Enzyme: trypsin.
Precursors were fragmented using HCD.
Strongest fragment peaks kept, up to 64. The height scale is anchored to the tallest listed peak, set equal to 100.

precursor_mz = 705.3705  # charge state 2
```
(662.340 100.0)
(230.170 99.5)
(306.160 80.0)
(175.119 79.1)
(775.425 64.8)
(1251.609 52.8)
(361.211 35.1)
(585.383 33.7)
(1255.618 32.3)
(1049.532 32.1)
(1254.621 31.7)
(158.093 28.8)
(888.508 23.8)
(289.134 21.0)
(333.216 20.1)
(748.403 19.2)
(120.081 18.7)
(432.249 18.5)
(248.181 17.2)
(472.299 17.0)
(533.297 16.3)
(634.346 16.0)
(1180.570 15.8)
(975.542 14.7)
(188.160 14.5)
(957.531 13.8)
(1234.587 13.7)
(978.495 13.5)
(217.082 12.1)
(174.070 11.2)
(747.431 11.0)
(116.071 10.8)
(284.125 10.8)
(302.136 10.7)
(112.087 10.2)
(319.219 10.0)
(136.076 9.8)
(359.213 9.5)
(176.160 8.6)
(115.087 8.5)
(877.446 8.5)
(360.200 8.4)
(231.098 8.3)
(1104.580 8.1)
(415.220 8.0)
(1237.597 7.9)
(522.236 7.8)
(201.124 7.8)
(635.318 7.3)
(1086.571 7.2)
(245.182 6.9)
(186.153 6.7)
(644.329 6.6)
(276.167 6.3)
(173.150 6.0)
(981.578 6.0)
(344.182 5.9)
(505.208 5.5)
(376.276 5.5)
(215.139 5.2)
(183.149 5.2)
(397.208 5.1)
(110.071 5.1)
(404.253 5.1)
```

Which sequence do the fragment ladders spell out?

The 2+ precursor at m/z 705.3705 corresponds to a neutral mass of 1408.726 Da.

y ions, from the C-terminus, starting at water plus a proton (19.018):
y1 175.119: +156.101 = R
y2 306.160: +131.041 = M
y4 522.236: +216.076 = a gap that may be D + T, or E + S (this step gives no order)
y5 635.318: +113.082 = L/I
y6 748.403: +113.085 = L/I
y7 877.446: +129.043 = E
y8 978.495: +101.049 = T
y9 1049.532: +71.037 = A
Step from the last y ion to MH+: 360.20 = M with the terminal +229.16

Starting from a proton (1.007), the b series reads from the N-terminus:
b1 361.211: +360.204 = M with the terminal +229.16
b2 432.249: +71.038 = A
b3 533.297: +101.048 = T
b4 662.340: +129.043 = E
b5 775.425: +113.085 = L/I
b6 888.508: +113.083 = L/I
b7 975.542: +87.034 = S
b8 1104.580: +129.038 = E
Beyond the last b ion, up to the whole peptide (MH+, less water): 287.14 = a gap that may be M + R, or T + W (this step gives no order)

Answer: the peptide is (tmt)-MATEILSEMR, with calculated mass 1408.726 Da. The mass differences alone cannot distinguish L from I.

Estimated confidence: 99%
Ion assignments:
m/z 112.087: imm R-NH3
m/z 158.093: y(1)-NH3
m/z 175.119: y(1)
m/z 201.124: int. LS
m/z 217.082: int. SE
m/z 230.170: whole tag
m/z 231.098: int. TE
m/z 284.125: int. ATE-H2O
m/z 289.134: y(2)-NH3
m/z 302.136: int. ATE
m/z 306.160: y(2)
m/z 333.216: a(1)
m/z 344.182: int. TEI
m/z 361.211: b(1)
m/z 404.253: a(2)
m/z 415.220: int. ATEI
m/z 432.249: b(2)
m/z 505.208: y(4)-NH3
m/z 522.236: y(4)
m/z 533.297: b(3)
m/z 634.346: a(4)
m/z 635.318: y(5)
m/z 644.329: b(4)-H2O
m/z 662.340: b(4)
m/z 747.431: a(5)
m/z 748.403: y(6)
m/z 775.425: b(5)
m/z 877.446: y(7)
m/z 888.508: b(6)
m/z 957.531: b(7)-H2O
m/z 975.542: b(7)
m/z 978.495: y(8)
m/z 1049.532: y(9)
m/z 1086.571: b(8)-H2O
m/z 1104.580: b(8)